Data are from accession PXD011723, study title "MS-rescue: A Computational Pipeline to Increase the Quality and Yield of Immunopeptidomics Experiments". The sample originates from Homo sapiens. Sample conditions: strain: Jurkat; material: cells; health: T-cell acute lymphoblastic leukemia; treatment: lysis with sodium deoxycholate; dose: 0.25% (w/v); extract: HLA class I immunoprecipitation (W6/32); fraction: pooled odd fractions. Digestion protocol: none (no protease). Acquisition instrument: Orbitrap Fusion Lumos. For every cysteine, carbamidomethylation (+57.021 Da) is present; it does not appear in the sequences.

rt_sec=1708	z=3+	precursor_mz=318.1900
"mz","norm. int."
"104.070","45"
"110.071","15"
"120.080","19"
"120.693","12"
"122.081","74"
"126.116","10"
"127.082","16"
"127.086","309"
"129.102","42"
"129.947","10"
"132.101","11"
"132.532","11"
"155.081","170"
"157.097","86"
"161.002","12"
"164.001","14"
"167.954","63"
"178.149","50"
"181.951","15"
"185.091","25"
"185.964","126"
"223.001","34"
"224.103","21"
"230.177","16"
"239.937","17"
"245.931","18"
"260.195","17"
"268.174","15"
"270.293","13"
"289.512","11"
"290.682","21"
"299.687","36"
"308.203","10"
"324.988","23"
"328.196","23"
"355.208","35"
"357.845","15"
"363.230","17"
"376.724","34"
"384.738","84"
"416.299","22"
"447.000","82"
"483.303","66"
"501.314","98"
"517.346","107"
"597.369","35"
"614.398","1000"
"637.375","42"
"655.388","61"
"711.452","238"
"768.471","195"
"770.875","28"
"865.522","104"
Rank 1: SPGPPTRKL 99%
Chemical formula: C42H73N13O12
Matched intensity: 69%
Bonds covered: 8 of 8
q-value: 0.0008
Neutral mass: 951.548 Da
Order not fixed by the main ion series: none
Assigned peaks: [(132.101, "y1 +L"), (260.195, "y2 +K"), (416.299, "y3 +R"), (517.346, "y4 +T"), (614.398, "y5 +P"), (711.452, "y6 +P"), (768.471, "y7 +G"), (384.738, "y7++"), (865.522, "y8 +P"), (185.091, "b2 +SP"), (597.369, "y5-NH3"), (224.103, "b3-H2O"), (157.097, "a2"), (127.086, "int. PG-CO"), (155.081, "int. PG"), (355.208, "int. PTR"), (483.303, "int. PTRK")]